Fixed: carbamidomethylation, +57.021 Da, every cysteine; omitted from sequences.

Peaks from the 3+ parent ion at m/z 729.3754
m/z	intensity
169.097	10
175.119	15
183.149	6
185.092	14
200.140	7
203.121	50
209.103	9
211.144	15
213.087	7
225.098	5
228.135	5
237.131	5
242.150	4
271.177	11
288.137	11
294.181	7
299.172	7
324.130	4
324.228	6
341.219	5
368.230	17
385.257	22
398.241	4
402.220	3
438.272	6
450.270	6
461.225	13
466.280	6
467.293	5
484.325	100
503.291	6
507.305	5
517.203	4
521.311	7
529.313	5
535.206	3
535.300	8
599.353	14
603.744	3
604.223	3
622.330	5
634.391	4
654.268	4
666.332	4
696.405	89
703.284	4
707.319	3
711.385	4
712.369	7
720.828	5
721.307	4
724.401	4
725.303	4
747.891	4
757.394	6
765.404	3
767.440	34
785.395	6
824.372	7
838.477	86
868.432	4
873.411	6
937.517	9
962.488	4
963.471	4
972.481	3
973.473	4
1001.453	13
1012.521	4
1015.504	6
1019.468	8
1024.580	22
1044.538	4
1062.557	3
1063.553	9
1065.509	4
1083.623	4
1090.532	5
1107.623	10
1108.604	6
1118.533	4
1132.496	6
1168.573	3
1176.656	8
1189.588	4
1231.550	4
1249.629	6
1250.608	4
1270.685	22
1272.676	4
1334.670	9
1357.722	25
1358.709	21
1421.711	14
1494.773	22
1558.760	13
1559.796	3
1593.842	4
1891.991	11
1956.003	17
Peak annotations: 169.10 (int(AP)) | 175.12 (y1) | 183.15 (int(PL-CO)) | 185.09 (int(PD-CO)) | 203.12 (a2) | 211.14 (int(PL)) | 213.09 (int(PD)) | 225.10 (int(HS)) | 242.15 (int(AGI)) | 271.18 (y2-NH3) | 288.14 (b3) | 299.17 (int(GAGI)) | 341.22 (int(AGIV)) | 368.23 (y3-NH3) | 385.26 (y3) | 467.29 (y4-NH3) | 484.33 (y4) | 599.35 (y5) | 696.41 (y6) | 765.40 (b8) | 767.44 (y7) | 838.48 (y8) | 1015.50 (b10) | 1024.58 (y10) | 1107.62 (y11-CH4SO) | 1231.55 (b12-H2O) | 1270.69 (y12-CH4SO) | 1334.67 (y12) | 1421.71 (y13) | 1494.77 (y14-CH4SO) | 1558.76 (y14) | 1593.84 (y15-CH4SO) | 1956.00 (y19)
Best candidate: VMGAGIVHSYM(ox)SVAAPDVPLR (prob. 0.99)
Modified residues: oxidation on M11; Elemental formula: C96H156N26O28S2; Monoisotopic mass: 2185.1024 Da; Error: +0.9 ppm; Bond coverage: 14 of 20; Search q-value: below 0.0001; Source protein: pyruvate kinase (g.37665, A0A1B6G4M4); Neutral mass: 2185.104 Da; Order not shown by the fragments: V1-M2, A4-V7, S12-V13, P19-L20

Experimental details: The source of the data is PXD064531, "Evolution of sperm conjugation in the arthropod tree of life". Sample details: organism: Cuerna striata; material: spermatostyles (pooled from several males); extract: SDS-PAGE gel slice, in-gel tryptic digest; fraction: gel slice 2. The protein sample was treated with trypsin for digestion. The experiment used Orbitrap Fusion Lumos as its mass spectrometer.